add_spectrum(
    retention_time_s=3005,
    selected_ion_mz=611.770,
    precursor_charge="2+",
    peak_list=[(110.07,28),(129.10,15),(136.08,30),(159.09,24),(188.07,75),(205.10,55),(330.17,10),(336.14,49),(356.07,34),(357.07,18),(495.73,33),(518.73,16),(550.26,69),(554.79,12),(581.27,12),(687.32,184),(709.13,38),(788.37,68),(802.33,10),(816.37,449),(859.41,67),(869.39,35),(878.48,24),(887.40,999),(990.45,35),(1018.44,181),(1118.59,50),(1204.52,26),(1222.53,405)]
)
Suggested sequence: RTYEHEAMW
Confidence in the match: 99%
Alternative assignments: -
Theoretical neutral mass: 1221.5237 Da
Share of listed intensity explained: 88%
Backbone bonds with an ion: 5 of 8
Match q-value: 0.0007
Source protein: Serine-protein kinase ATM (ATM, Q13315)
Position in protein: 2034-2042
Species: Homo sapiens
Fragment assignments:
m/z 110.07: imm(H)
m/z 136.08: imm(Y)
m/z 159.09: imm(W)
m/z 205.10: y1
m/z 336.14: y2
m/z 550.26: b4
m/z 687.32: b5
m/z 788.37: a6
m/z 816.37: b6
m/z 859.41: a7
m/z 869.39: b7-H2O
m/z 887.40: b7
m/z 990.45: a8
m/z 1018.44: b8
m/z 1222.53: p

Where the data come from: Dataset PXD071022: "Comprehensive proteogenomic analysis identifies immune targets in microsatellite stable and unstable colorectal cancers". Sample source (organism): Homo sapiens. Sample conditions: material: primary tumor tissue (colon); clinical group: colorectal adenocarcinoma; extract: HLA class I peptides (W6/32 immunoprecipitation). The peptides went into the measurement without being digested by a protease. These spectra were measured on Orbitrap Ascend.